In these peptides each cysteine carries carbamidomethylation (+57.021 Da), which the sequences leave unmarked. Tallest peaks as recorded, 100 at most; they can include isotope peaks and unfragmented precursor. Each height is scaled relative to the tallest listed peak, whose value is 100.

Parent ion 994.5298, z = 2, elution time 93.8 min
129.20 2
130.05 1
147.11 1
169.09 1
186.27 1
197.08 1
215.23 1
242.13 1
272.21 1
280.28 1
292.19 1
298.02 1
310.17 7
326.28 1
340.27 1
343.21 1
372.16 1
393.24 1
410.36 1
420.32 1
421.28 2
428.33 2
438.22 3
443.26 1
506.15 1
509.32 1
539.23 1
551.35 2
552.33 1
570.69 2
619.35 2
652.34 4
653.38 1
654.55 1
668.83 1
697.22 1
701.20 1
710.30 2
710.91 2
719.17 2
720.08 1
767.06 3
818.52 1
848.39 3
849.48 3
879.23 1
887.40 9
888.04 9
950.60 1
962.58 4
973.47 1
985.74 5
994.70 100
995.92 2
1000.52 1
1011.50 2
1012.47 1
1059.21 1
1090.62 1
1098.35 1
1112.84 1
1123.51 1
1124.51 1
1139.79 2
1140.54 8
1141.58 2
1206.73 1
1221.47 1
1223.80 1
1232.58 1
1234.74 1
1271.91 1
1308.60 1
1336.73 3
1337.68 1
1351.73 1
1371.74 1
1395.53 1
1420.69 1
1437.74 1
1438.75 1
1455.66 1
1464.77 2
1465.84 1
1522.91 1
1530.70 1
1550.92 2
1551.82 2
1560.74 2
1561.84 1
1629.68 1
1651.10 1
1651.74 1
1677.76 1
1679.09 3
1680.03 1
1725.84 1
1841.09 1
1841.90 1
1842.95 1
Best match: VN[Deamidated]GRPLEMIEPVTLQYK
Probability: 98%
Chemical formula: C89H146N22O27S | Theoretical neutral mass: 1987.0448 Da | Precursor error: +0.1 ppm | Source protein: Small ribosomal subunit protein uS9 (rps16, Q1LWH1) | Location: 34-50 | Taxon: Danio rerio | Neutral mass: 1987.045 Da
What each peak is:
- y1, 147.11
- y2, 310.17
- y3, 438.22
- y4, 551.35
- y5, 652.34
- y7, 848.39
- y9, 1090.62
- y13, 1560.74
- y15^2, 887.40
- b2, 215.23
- b3, 272.21
- b4, 428.33
- b9, 1011.50
- b10, 1140.54
- b11^2, 619.35
- b12, 1336.73
- b12^2, 668.83
- b13, 1437.74
- b14, 1550.92
- b16, 1841.90
- y2-H2O, 292.19
- y3-NH3, 421.28
- b2-H2O, 197.08
- b10-NH3, 1123.51
- b13-NH3, 1420.69
- b14-H2O^2, 767.06
- a14, 1522.91
- precursor-H2O^2, 985.74
- y4+i, 552.33
- y5+i, 653.38
- b9+i, 1012.47
- b10-NH3+i, 1124.51
- b10+i, 1141.58
- b12+i, 1337.68
- b14+i, 1551.82
- y13+i, 1561.84
- b16+i, 1842.95

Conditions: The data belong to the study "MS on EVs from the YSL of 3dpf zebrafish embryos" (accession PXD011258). The sample analysed here came from Danio rerio. The sample: material: extracellular vesicles. Proteins were digested with trypsin. The fragmentation method was HCD, and the measurements were made on LTQ Orbitrap. MS2 resolution: low (0.5 m/z tolerance).